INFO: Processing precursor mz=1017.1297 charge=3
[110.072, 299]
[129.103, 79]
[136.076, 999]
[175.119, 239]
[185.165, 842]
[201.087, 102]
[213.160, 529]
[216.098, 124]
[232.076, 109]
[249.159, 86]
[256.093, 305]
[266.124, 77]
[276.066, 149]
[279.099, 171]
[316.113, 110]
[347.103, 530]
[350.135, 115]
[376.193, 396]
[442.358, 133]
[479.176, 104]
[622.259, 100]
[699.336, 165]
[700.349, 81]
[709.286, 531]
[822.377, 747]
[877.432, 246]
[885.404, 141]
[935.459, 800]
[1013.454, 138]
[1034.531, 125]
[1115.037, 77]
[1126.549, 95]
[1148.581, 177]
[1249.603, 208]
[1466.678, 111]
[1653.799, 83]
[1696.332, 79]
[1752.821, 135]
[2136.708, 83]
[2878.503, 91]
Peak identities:
175.119 y1
699.336 y5
885.404 y7
1013.454 y8
1126.549 y9
1752.821 y15
232.076 b2
347.103 b3
136.076 Imm-Y
Suggested sequence: AC[+57.0215]DIGSYMLGNDPDTGKQLQADFEFTR (very likely)
Modifications: carbamidomethylation on C2; Formula: C130H197N35O46S2; Bond coverage: 8 of 26; From protein: Tryptophanase (tnaA, A0AAE6M6Z0); Precursor neutral mass: 3048.367 Da; Order taken from the database: A1-C2, I4-D12, P13-Q18, A21-D22, F23-T26
Probable second peptide in the scan: VLYDAEISQIHQSVTDTNVILSMDNSR (3+, m/z 1016.84): b2 213.160, y3 376.193, y5 622.259, y6 709.286, y7 822.377, y8 935.459, y9 1034.531

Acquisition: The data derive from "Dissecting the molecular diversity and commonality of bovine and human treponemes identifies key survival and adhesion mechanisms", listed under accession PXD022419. Sample details: material: cell pellet. The digesting enzyme was trypsin. Analysis was carried out on Q Exactive.